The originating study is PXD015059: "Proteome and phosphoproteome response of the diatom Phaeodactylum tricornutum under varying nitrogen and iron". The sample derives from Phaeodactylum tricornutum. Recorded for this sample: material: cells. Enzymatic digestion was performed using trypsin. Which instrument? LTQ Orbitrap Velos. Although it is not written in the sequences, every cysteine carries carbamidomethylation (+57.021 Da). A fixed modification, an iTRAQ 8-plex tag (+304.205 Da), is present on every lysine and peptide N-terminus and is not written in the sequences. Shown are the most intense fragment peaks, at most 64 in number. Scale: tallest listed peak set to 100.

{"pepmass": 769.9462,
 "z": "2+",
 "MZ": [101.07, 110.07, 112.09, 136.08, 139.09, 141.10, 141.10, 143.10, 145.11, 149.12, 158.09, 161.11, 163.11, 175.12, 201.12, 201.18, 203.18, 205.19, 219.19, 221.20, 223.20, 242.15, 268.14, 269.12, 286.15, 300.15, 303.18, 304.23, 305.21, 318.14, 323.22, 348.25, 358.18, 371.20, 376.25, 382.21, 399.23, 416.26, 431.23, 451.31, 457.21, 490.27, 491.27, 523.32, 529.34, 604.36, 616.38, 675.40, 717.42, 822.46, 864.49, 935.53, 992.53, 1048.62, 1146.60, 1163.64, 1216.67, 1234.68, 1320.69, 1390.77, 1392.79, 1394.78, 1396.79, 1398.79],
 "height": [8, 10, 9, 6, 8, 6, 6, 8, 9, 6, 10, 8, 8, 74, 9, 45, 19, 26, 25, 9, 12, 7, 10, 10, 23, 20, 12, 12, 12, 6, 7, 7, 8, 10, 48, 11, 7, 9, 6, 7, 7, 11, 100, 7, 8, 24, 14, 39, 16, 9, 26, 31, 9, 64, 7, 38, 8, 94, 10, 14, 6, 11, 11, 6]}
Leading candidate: ADIAFTSLLQR
Conf.: 0.99
PTMs: only the fixed ones; Molecular formula: C62[13C]7H115N18[15N]O20; Explained intensity: 56%; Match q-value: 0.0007; Protein: Phosphoglycerate mutase (PGAM_6, B7FU06); Protein positions: 78-88; Taxon: Phaeodactylum tricornutum; Residues the ladder does not order: none
Interpreted peaks:
175.12 → y1
303.18 → y2
416.26 → y3
529.34 → y4
616.38 → y5
717.42 → y6
864.49 → y7
935.53 → y8
1048.62 → y9
1163.64 → y10
376.25 → b1
491.27 → b2
604.36 → b3
675.40 → b4
822.46 → b5
158.09 → y1-NH3
286.15 → y2-NH3
399.23 → y3-NH3
1146.60 → y10-NH3
992.53 → b7-H2O
348.25 → a1
201.12 → internal SL
242.15 → internal LQ
300.15 → internal DIA
101.07 → Q immonium
112.09 → R-NH3 immonium